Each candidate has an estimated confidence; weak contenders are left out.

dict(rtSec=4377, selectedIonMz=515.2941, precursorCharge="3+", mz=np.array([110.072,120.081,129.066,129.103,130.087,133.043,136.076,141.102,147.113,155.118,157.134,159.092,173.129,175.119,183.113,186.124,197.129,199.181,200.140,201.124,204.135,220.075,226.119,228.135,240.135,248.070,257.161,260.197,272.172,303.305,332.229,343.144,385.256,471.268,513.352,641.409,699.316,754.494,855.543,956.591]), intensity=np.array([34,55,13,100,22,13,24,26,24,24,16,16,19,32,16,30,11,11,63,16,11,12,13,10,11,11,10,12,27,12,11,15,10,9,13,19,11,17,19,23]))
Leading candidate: NIC(+57.02)SLTTIQKIPR
Certainty: good, 90%
Alternative assignments: NIC(+57.02)TLSTIQKLPR, speculative, 10%
More than one peptide fits the precursor and some of the fragments.
Mods: carbamidomethylation on C3; Bonds covered: 9 of 12; Source protein: WD repeat domain phosphoinositide-interacting protein 2 (Wipi2, Q80W47); Residues the ladder does not order: N1-I2, C3-L5
Marked peaks, assuming the first:
mz,ion
175.119,y1
272.172,y2
385.256,y3
513.352,y4
641.409,y5
754.494,y6
855.543,y7
956.591,y8
228.135,b2
200.140,a2
133.043,imm(C(cam))

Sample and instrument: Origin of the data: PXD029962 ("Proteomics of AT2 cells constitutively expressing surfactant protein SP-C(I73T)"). organism=Mus musculus. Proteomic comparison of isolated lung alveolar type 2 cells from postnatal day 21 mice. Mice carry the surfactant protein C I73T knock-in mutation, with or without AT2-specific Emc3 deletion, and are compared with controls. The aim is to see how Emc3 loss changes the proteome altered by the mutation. Sample details: strain: C57BL/6J; material: isolated lung alveolar type 2 cells; genotype: Sftpc I73T knock-in (I73T/CreERT). Digestion enzyme: trypsin. Note that the data were acquired on Q Exactive HF with HCD fragmentation.